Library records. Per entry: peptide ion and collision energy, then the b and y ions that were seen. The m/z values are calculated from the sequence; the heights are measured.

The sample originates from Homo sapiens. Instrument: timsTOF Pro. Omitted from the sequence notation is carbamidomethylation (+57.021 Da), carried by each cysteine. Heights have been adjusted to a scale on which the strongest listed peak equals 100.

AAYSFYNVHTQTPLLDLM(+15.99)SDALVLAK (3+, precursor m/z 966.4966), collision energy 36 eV
757.929, 100.0 y14^2;
1041.504, 92.6 b18^2;
729.451, 88.5 y7;
652.860, 85.2 y12^2;
1191.629, 81.1 y11;
853.930, 79.7 b15^2;
331.234, 65.5 y3;
430.302, 64.8 y4;
393.177, 64.2 b4;
596.318, 63.5 y11^2;
911.444, 54.7 b16^2;
797.388, 51.4 b14^2;
1098.091, 51.4 y20^2;
1178.052, 48.0 b21^2;
816.483, 43.2 y8;
1383.633, 43.2 b12;
692.320, 39.2 b12^2;
540.245, 35.1 b5;
1376.189, 35.1 b25^2;
1282.585, 33.1 b11;
808.452, 25.7 y15^2;
963.518, 6.1 y9

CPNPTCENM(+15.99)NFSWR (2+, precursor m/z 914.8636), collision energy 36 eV
372.134, 100.0 b3;
448.230, 68.2 y3;
709.342, 58.1 y5;
258.091, 53.5 b2;
730.265, 52.1 b6;
361.198, 45.6 y2;
1360.541, 41.9 y10;
469.186, 40.1 b4;
570.234, 39.2 b5;
856.377, 37.3 y6;
973.350, 34.1 b8;
970.420, 28.6 y7;
1099.463, 28.6 y8;
1259.493, 24.0 y9;
859.307, 21.7 b7;
1120.386, 21.2 b9;
595.299, 16.1 y4;
1457.594, 10.6 y11;
1381.497, 4.1 b11

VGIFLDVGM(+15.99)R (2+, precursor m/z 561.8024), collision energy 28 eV
853.424, 100.0 y7;
1023.529, 36.2 y9;
706.355, 31.1 y6;
530.334, 28.6 b5;
478.244, 25.0 y4;
593.271, 23.5 y5

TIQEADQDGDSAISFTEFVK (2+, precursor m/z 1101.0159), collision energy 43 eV
770.408, 100.0 y6;
543.277, 88.7 b5;
343.198, 86.7 b3;
623.340, 82.7 y5;
857.440, 80.7 y7;
1073.438, 69.3 b10;
970.524, 66.7 y8;
472.240, 65.3 b4;
1344.591, 49.3 b13;
1658.754, 49.3 y15;
1431.623, 46.0 b14;
658.304, 42.7 b6;
1041.562, 42.7 y9;
522.292, 41.3 y4;
901.390, 38.7 b8;
1415.669, 38.7 y13;
393.250, 37.3 y3;
1243.620, 37.3 y11;
1160.470, 35.3 b11;
786.363, 32.7 b7;
1300.642, 31.3 y12

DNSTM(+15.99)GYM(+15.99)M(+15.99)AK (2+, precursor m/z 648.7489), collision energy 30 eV
732.305, 100.0 y6;
879.341, 42.4 y7;
365.185, 26.0 y3;
218.150, 25.7 y2;
675.284, 25.7 y5;
980.389, 21.6 y8;
230.077, 21.4 b2;
785.277, 21.0 b7;
418.157, 19.0 b4;
512.221, 18.6 y4;
1067.421, 15.1 y9;
932.312, 14.7 b8;
622.214, 14.3 b6;
1079.348, 12.3 b9;
317.109, 11.3 b3;
565.192, 8.0 b5;
1150.385, 5.6 b10

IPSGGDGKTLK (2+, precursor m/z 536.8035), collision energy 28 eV
361.245, 100.0 y3;
926.494, 78.5 b10;
712.362, 70.8 b8;
862.463, 66.2 y9;
661.388, 62.3 y6;
813.410, 62.3 b9;
959.516, 50.8 y10

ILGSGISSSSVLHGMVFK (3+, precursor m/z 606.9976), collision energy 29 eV
227.175, 100.0 b2;
796.909, 78.1 y16^2;
696.371, 75.5 y13^2;
718.370, 73.5 y6;
724.882, 68.9 y14^2;
831.455, 64.3 y7;
930.523, 63.8 y8;
639.829, 57.1 y12^2;
294.181, 55.6 y2;
581.312, 55.6 y5;
1278.651, 55.1 y12;
768.398, 54.6 y15^2;
1017.555, 54.6 y9;
371.229, 54.1 b4;
393.250, 51.5 y3;
596.313, 50.0 y11^2;
648.351, 49.5 b14^2;
552.797, 49.0 y10^2;
853.451, 47.9 y17^2;
524.290, 39.8 y4;
628.366, 31.6 b7;
1104.587, 29.6 y10;
541.334, 25.0 b6;
428.250, 20.9 b5;
1191.619, 4.6 y11

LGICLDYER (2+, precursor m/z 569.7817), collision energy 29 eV
1025.472, 100.0 y8;
855.367, 83.0 y6;
284.197, 50.0 b3;
672.339, 49.5 b6;
467.225, 27.1 y3